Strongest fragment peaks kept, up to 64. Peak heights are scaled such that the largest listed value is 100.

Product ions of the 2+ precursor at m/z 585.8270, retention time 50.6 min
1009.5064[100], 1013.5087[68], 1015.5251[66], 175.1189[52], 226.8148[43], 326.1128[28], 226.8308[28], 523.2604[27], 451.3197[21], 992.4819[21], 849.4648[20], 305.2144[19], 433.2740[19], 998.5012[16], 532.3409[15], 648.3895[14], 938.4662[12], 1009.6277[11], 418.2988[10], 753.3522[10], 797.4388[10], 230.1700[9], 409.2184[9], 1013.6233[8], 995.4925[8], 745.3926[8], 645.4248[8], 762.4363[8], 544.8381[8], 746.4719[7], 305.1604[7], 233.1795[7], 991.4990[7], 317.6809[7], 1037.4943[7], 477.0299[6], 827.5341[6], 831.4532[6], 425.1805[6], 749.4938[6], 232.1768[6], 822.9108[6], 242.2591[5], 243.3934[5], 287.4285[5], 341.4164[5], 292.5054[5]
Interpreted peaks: 175.12 (y1+ +R), 409.22 (y3+ +SF), 523.26 (y4+ +N), 753.35 (y6+ +TE), 418.30 (b1+ +(tmtpro)-L), 648.39 (b3+ +TE), 762.44 (b4+ +N), 849.46 (b5+ +S), 305.16 (y2-NH3+), 831.45 (b5-H2O+), 305.21 (tag ion)
Top hit: (tmtpro)-LTENSFR, 98%
PTMs: a TMTpro tag on the N-terminus
Theoretical neutral mass: 1169.6365 Da
Matched intensity: 23%
Backbone bonds with an ion: 5 of 6
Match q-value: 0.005

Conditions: The sample was digested using trypsin. Mass spectrometer: Orbitrap Fusion Lumos.